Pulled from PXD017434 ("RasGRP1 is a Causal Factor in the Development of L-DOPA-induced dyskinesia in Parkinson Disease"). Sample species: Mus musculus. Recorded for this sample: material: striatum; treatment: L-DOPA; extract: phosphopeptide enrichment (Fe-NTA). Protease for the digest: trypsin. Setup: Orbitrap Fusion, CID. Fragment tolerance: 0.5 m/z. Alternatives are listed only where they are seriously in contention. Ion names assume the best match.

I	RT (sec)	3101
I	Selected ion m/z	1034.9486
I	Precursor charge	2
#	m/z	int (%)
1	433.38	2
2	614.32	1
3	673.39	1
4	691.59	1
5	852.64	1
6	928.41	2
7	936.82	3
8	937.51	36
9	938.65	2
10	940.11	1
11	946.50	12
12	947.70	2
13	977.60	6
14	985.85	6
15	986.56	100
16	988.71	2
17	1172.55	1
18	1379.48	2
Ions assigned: {"433.38": "y2"}
Rank 1: [TMT6plex]-RVES[Phospho]EES[Phospho]GDEEGK[TMT6plex] (probable, 90%)
PTMs: a TMT 6/10/11-plex tag on the N-terminus, phosphorylation on S4, phosphorylation on S7 and a TMT 6/10/11-plex tag on K13
Formula: C72[13C]8H133N19[15N]2O38P2
Monoisotopic mass: 2067.8805 Da
Precursor mass error: +1.1 ppm
Explained intensity: 1%
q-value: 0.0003
Species: Mus musculus
Measured neutral mass: 2067.883 Da
Residues whose order the peaks leave open: R1-E11, G12-K13